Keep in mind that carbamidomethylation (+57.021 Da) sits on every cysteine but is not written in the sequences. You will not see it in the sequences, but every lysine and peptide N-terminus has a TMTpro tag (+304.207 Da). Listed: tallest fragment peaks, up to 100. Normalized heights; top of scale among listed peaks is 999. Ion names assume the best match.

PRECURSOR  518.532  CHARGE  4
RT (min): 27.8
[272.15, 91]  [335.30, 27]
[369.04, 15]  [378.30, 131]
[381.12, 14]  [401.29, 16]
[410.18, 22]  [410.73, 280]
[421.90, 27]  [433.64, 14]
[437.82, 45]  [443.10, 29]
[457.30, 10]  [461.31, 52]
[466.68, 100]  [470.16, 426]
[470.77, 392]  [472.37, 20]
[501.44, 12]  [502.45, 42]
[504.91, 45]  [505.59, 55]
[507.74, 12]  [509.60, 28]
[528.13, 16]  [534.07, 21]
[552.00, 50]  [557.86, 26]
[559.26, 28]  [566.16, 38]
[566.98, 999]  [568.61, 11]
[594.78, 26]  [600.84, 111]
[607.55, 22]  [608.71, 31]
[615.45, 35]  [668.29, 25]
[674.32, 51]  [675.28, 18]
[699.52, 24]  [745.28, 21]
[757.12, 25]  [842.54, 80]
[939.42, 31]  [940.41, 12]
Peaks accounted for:
m/z 272.15: y2+ +PR
m/z 472.37: y4+ +AE
m/z 559.26: y5+ +S
m/z 674.32: y6+ +D
m/z 745.28: y7+ +A
m/z 842.54: y8+ +P
m/z 421.90: y8++
m/z 939.42: y9+ +P
m/z 470.16: y9++
m/z 437.82: b2++ +KH
m/z 502.45: b3++ +E
m/z 566.98: b4++ +E
m/z 615.45: b5++ +P
m/z 699.52: b7++ +PA
m/z 466.68: b7+++
m/z 757.12: b8++ +D
m/z 600.84: b11+++ +SAE
m/z 675.28: y6+ M+1
m/z 940.41: y9+ M+1
Putative peptide: KHEEPPADSAEPR, almost certain, 99%
Mods: only the fixed ones; Bonds covered: 9 of 12; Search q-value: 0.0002; From protein: Tubby-related protein 1 (Tulp1, Q9Z273); Position in protein: 65-77; Protein's organism: Mus musculus; Neutral mass: 2070.099 Da; Residues the ladder does not order: K1-H2, A10-E11, P12-R13

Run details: Taxonomy: Mus musculus. Sample details: material: retina; mixed conditions: nine mouse strains at 4, 12 and 18 months, both sexes, plus pooled carrier channel. The peptides come from proteins digested with trypsin. Peptides were fragmented with CID and the spectra were recorded on Orbitrap Eclipse. Fragments were measured at unit resolution, so match them within 0.5 m/z.